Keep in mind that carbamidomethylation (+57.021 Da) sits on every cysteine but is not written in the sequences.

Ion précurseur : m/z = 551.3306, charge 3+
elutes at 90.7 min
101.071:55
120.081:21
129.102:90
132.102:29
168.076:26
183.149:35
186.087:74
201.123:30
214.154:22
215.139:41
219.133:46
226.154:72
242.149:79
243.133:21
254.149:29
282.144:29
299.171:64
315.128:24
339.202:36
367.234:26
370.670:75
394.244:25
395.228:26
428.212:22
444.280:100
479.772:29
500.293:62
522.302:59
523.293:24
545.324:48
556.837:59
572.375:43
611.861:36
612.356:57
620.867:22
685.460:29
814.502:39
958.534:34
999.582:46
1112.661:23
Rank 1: QGILQLGQELKPKSL
Reliability: very high, 99%
Formula: C74H130N20O22; Calculated monoisotopic mass: 1650.9669 Da; Precursor error: +1.9 ppm; Matched intensity: 77%; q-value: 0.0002; Protein's organism: Homo sapiens; Neutral mass: 1650.970 Da; Order not fixed by the main ion series: Q1-G2, G7-Q8, P12-K13
Matched peaks: 101.071 is a1 | 132.102 is y1 | 168.076 is b2-H2O | 186.087 is b2 | 201.123 is y2-H2O | 214.154 is int(LQ-CO) | 215.139 is int(EL-CO) | 219.133 is y2 | 226.154 is int(KP) | 242.149 is int(LQ) | 243.133 is int(EL) | 282.144 is b3-NH3 | 299.171 is b3 | 315.128 is int(GQE) | 394.244 is b4-H2O | 395.228 is b4-NH3 | 428.212 is int(LGQE) | 444.280 is y4 | 500.293 is y9++ | 522.302 is b5-H2O | 545.324 is precursor-H2O+++ | 556.837 is y10++ | 572.375 is y5 | 611.861 is y11-H2O++ | 612.356 is y11-NH3++ | 620.867 is y11++ | 685.460 is y6 | 814.502 is y7 | 999.582 is y9 | 1112.661 is y10

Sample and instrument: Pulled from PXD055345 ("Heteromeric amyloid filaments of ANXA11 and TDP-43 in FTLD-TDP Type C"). Organism: Homo sapiens. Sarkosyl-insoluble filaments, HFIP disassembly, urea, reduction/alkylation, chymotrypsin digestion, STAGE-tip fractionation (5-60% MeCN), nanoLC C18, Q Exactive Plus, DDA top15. Experimental condition: material: prefrontal cortex, sarkosyl-insoluble filament extract; clinical group: FTLD-TDP type C; extract: sarkosyl-insoluble, chymotrypsin digest; fraction: 1. The proteins underwent chymotrypsin digestion. The instrument was Q Exactive Plus, and the fragmentation method was HCD.